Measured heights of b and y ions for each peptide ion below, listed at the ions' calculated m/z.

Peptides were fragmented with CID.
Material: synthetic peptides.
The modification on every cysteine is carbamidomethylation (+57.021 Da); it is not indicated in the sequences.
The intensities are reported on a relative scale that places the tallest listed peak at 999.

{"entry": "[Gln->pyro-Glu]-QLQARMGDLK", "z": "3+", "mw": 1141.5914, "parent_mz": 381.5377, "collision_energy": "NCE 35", "data": [[395.716,999,"y7++"],[360.197,689,"y6++"],[353.182,589,"b3+"],[432.245,240,"y4+"],[260.197,140,"y2+"],[424.219,140,"b4+"],[563.286,130,"y5+"],[290.664,120,"b5++"],[459.745,120,"y8++"],[225.123,110,"b2+"],[580.320,100,"b5+"],[282.147,80,"y5++"],[356.184,60,"b6++"],[375.224,60,"y3+"],[442.208,40,"b8++"],[147.113,10,"y1+"],[216.626,10,"y4++"],[498.750,10,"b9++"],[516.287,10,"y9++"]]}

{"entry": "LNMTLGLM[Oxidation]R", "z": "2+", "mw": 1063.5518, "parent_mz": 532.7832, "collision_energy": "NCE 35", "data": [[492.260,999,"y4+"],[837.432,739,"y7+"],[706.392,639,"y6+"],[605.344,569,"y5+"],[228.134,430,"b2+"],[573.307,280,"b5+"],[460.222,170,"b4+"],[359.175,150,"b3+"],[322.154,130,"y2+"],[419.220,120,"y7++"],[476.241,100,"y8++"],[435.238,90,"y3+"],[175.119,40,"y1+"],[743.412,40,"b7+"],[951.475,40,"y8+"],[630.328,30,"b6+"],[890.447,30,"b8+"],[246.634,20,"y4++"]]}

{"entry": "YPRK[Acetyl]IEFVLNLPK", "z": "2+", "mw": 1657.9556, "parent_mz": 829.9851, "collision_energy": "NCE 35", "data": [[1415.805,999,"b11+"],[708.406,370,"b11++"],[1075.594,280,"b8+"],[651.864,270,"b10++"],[700.414,270,"b5+"],[1302.720,270,"b10+"],[1188.678,250,"b9+"],[699.927,190,"y11++"],[244.166,170,"y2+"],[584.377,140,"y5+"],[594.842,140,"b9++"],[471.293,120,"y4+"],[587.330,120,"b4+"],[976.525,120,"b7+"],[538.300,90,"b8++"],[683.445,80,"y6+"],[357.250,60,"y3+"],[748.453,50,"y12++"],[756.932,50,"b12++"],[1242.746,50,"y10+"],[488.766,40,"b7++"],[959.556,40,"y8+"],[1398.847,40,"y11+"],[417.224,30,"b3+"],[536.824,30,"y9++"],[1072.640,30,"y9+"],[621.876,20,"y10++"],[1512.857,10,"b12+"]]}

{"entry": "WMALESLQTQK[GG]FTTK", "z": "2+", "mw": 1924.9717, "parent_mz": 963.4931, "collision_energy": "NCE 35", "data": [[1295.695,999,"y10+"],[1095.579,729,"y8+"],[804.933,649,"y13++"],[1424.738,539,"y11+"],[738.414,440,"y5+"],[1208.663,440,"y9+"],[866.473,390,"y6+"],[496.277,340,"y4+"],[389.164,270,"b3+"],[769.415,270,"y12++"],[1430.710,260,"b11+"],[831.407,240,"b7+"],[1577.778,190,"b12+"],[349.208,160,"y3+"],[631.291,140,"b5+"],[1608.859,140,"y13+"],[1537.822,130,"y12+"],[715.858,120,"b11++"],[502.248,100,"b4+"],[890.440,100,"b14++"],[967.521,100,"y7+"],[1060.513,100,"b9+"],[1188.572,100,"b10+"],[648.351,90,"y10++"],[870.453,90,"y14++"],[318.127,80,"b2+"],[1678.826,80,"b13+"],[718.323,70,"b6+"],[604.835,60,"y9++"],[712.873,60,"y11++"],[839.917,50,"b13++"],[789.393,40,"b12++"],[1779.873,40,"b14+"],[484.264,20,"y7++"],[548.293,20,"y8++"]]}

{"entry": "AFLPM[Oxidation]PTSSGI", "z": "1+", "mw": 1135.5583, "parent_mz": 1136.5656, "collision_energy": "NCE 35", "data": [[805.376,999,"y8+"],[561.288,250,"y6+"],[918.460,200,"y9+"],[948.450,150,"b9+"],[1005.471,90,"b10+"],[861.417,70,"b8+"],[774.385,40,"b7+"],[576.285,20,"b5+"],[708.323,10,"y7+"]]}

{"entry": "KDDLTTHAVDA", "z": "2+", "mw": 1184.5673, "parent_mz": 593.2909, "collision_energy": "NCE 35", "data": [[491.254,999,"b9++"],[548.767,899,"b10++"],[441.719,649,"b8++"],[811.394,300,"b7+"],[882.432,190,"b8+"],[406.201,170,"b7++"],[1057.480,160,"y10+"],[981.500,150,"b9+"],[512.246,120,"y5+"],[573.288,100,"b5+"],[529.243,80,"y10++"],[613.294,70,"y6+"],[674.336,70,"b6+"],[304.150,60,"y3+"],[375.187,60,"y4+"],[472.240,60,"b4+"],[942.453,60,"y9+"],[714.342,50,"y7+"],[244.129,40,"b2+"],[827.426,40,"y8+"],[205.082,30,"y2+"],[357.674,20,"y7++"],[359.156,20,"b3+"],[1096.527,20,"b10+"]]}

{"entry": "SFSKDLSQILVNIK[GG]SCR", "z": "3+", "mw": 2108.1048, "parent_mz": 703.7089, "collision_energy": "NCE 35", "data": [[891.447,999,"y6+"],[664.320,859,"y4+"],[422.182,589,"y3+"],[990.515,490,"y7+"],[893.436,450,"b8+"],[1006.520,450,"b9+"],[666.862,430,"b12++"],[560.306,340,"b10++"],[723.404,300,"b13++"],[503.764,290,"b9++"],[777.404,290,"y5+"],[678.346,280,"b6+"],[609.840,270,"b11++"],[552.303,260,"y8++"],[1119.604,260,"b10+"],[894.493,240,"y14++"],[495.761,220,"y7++"],[844.473,210,"b14++"],[446.227,200,"y6++"],[1218.673,180,"b11+"],[672.874,160,"y10++"],[1103.599,150,"y8+"],[938.009,140,"y15++"],[389.205,130,"y5++"],[608.845,90,"y9++"],[830.446,90,"y13++"],[335.150,80,"y2+"],[772.932,80,"y12++"],[447.222,70,"b8++"],[765.378,60,"b7+"],[887.989,60,"b15++"],[332.663,50,"y4++"],[565.262,50,"b5+"],[716.390,50,"y11++"],[968.004,50,"b16++"],[450.235,40,"b4+"],[235.108,30,"b2+"],[383.193,30,"b7++"],[1332.716,30,"b12+"],[322.140,20,"b3+"],[1011.544,20,"y16++"],[1216.683,20,"y9+"],[1445.800,20,"b13+"]]}

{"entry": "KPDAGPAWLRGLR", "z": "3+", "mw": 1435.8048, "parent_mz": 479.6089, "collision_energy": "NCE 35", "data": [[654.862,999,"y12++"],[548.822,410,"y10++"],[606.336,380,"y11++"],[173.116,110,"y3++"],[513.304,60,"y9++"],[226.155,50,"b2+"],[468.751,40,"b9++"],[341.182,30,"b3+"],[175.119,20,"y1+"],[412.219,20,"b4+"],[631.854,20,"b12++"]]}

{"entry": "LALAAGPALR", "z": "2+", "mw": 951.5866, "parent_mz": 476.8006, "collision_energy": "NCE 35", "data": [[513.314,999,"y5+"],[584.352,789,"y6+"],[440.287,629,"b5+"],[655.389,500,"y7+"],[384.740,470,"y8++"],[456.293,320,"y4+"],[369.250,270,"b4+"],[768.473,270,"y8+"],[298.213,200,"b3+"],[185.128,180,"b2+"],[497.308,170,"b6+"],[778.482,40,"b9+"],[328.198,30,"y7++"],[420.259,30,"y9++"],[839.510,30,"y9+"],[175.119,20,"y1+"],[288.203,20,"y2+"],[257.161,10,"y5++"],[292.679,10,"y6++"],[665.398,10,"b8+"]]}

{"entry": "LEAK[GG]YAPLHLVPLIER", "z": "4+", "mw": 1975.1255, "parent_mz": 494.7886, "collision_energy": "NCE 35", "data": [[593.869,999,"y10++"],[675.382,739,"b11++"],[395.708,719,"b6++"],[314.171,699,"b3+"],[417.246,539,"y3+"],[450.591,529,"b11+++"],[627.382,519,"y5+"],[780.451,360,"b13++"],[578.674,270,"y14+++"],[625.848,260,"b10++"],[629.388,250,"y11++"],[482.942,210,"b12+++"],[723.909,170,"b12++"],[304.162,160,"y2+"],[710.919,130,"y12++"],[243.134,100,"b2+"],[530.330,100,"y4+"],[621.688,80,"y15+++"],[474.282,60,"y12+++"],[554.995,60,"y13+++"],[278.658,50,"b4++"],[360.190,50,"b5++"],[520.636,50,"b13+++"],[556.309,50,"b4+"],[790.409,50,"b6+"],[175.119,30,"y1+"],[209.126,30,"y3++"],[420.271,30,"y7++"],[488.801,30,"y8++"],[569.306,30,"b9++"],[719.372,30,"b5+"],[363.897,20,"y9+++"],[419.927,20,"y11+++"],[545.343,20,"y9++"],[558.331,20,"b14+++"],[726.451,20,"y6+"],[444.235,10,"b7++"],[839.535,10,"y7+"]]}

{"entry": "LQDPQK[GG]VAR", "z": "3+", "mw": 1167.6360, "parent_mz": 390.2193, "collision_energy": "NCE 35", "data": [[406.741,999,"y6++"],[357.177,310,"b3+"],[464.254,230,"y7++"],[345.224,100,"y3+"],[242.150,60,"b2+"],[358.214,60,"y5++"],[246.156,50,"y2+"],[294.185,40,"y4++"],[528.283,40,"y8++"],[412.717,30,"b6++"],[582.288,30,"b5+"],[587.362,30,"y4+"],[175.119,20,"y1+"]]}

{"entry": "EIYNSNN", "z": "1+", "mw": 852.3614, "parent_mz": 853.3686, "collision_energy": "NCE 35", "data": [[611.242,999,"y5+"],[721.315,749,"b6+"],[607.272,490,"b5+"],[448.179,350,"y4+"],[334.136,140,"y3+"],[520.240,120,"b4+"]]}

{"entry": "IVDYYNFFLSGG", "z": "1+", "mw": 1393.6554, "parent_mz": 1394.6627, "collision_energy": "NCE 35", "data": [[1175.577,999,"b9+"],[1062.493,729,"b8+"],[1262.609,589,"b10+"],[1319.631,330,"b11+"],[915.425,180,"b7+"],[904.420,90,"y8+"],[768.356,80,"b6+"],[1067.483,70,"y9+"],[741.357,40,"y7+"],[1182.510,30,"y10+"],[1281.579,30,"y11+"],[480.245,20,"y5+"],[627.314,20,"y6+"],[654.313,20,"b5+"]]}